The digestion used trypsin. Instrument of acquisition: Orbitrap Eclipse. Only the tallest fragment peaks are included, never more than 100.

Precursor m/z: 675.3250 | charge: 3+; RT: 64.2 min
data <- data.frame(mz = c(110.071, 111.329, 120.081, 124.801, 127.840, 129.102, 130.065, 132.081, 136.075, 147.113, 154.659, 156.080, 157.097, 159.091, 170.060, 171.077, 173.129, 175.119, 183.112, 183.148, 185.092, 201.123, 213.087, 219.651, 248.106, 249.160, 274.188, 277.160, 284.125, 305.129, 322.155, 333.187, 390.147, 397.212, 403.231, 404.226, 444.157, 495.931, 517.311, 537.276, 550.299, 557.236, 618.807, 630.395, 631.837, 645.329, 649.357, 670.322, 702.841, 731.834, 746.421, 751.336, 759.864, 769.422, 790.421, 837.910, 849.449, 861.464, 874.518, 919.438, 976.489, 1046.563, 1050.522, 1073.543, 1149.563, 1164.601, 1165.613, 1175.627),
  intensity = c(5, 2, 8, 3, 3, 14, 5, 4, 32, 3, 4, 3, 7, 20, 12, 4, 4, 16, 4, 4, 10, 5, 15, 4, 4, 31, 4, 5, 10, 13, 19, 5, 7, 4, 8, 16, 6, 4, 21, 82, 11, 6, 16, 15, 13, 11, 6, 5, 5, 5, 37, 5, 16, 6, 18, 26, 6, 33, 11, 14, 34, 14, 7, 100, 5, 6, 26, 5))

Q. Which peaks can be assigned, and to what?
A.
- y6, 746.421
- imm Y, 136.075
- y15²⁺, 837.910
- imm W, 159.091
- a2, 322.155
- y1, 175.119
- y13²⁺, 759.864
- y16²⁺, 919.438
- y9, 1046.563
- y4, 550.299
- y11²⁺, 645.329
- y7, 874.518
- imm F, 120.081
- y3, 403.231
- y12²⁺, 702.841

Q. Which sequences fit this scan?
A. WYGVNDNEGDKPVFVER
Certainty: 0.99
Could also be: none
Probable second peptide in the scan: IYPDAC[Carbamidomethyl]LIATGR, 2+, precursor 675.35. Ions: y3 333.187, y4 404.226, y5 517.311, y6 630.395, y7 790.421, y8 861.464, y9 976.489, y10 1073.543